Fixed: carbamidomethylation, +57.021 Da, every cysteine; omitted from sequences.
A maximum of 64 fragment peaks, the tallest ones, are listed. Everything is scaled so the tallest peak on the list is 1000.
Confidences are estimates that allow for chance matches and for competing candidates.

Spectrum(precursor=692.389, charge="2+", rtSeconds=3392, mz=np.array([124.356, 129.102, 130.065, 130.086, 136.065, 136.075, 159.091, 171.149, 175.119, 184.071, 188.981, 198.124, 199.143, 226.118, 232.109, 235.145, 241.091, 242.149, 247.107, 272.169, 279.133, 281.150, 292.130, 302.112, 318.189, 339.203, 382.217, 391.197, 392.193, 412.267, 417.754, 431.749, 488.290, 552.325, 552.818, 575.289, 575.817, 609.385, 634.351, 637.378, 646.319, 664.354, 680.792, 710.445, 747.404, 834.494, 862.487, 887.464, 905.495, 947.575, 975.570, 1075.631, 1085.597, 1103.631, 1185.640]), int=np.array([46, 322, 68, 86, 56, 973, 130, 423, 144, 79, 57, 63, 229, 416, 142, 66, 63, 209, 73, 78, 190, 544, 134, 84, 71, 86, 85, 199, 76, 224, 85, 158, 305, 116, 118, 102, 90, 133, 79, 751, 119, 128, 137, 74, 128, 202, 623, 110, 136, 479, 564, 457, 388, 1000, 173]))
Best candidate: VVGRPQPQLQYV
Match probability: 99%
Other contenders: none found
Mods: none
Elemental formula: C63H102N18O17
Monoisotopic mass: 1382.7670 Da
Matched intensity: 72%
Protein match: Mannosyl-oligosaccharide glucosidase (MOGS, Q13724)
Position in protein: 675-686
Organism: Homo sapiens
Order not shown by the fragments: G3-R4, P5-Q6, P7-Q8, Y11-V12
Matched peaks: y(2) at 281.150, y(6) at 747.404, y(10) at 1185.640, b(2) at 199.143, b(4) at 412.267, b(6) at 637.378, b(8) at 862.487, b(8)++ at 431.749, b(9) at 975.570, b(9)++ at 488.290, b(10) at 1103.631, b(10)++ at 552.325, y(3)-H2O at 391.197, a(2) at 171.149, a(6) at 609.385, a(8) at 834.494, a(9) at 947.575, a(10) at 1075.631, internal PQ-CO at 198.124, internal PQ at 226.118, internal QL at 242.149, internal QY at 292.130, internal PQL at 339.203, internal RPQ at 382.217, imm Y at 136.075

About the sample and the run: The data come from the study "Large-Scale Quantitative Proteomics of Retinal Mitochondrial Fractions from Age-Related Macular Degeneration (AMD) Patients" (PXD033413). Taxonomy: Homo sapiens. Sample details: material: retinal pigment epithelium, organelle-enriched fraction; clinical group: early AMD (Minnesota Grading System stage 2). The protein sample was treated with trypsin for digestion. Source instrument: Orbitrap Fusion Lumos.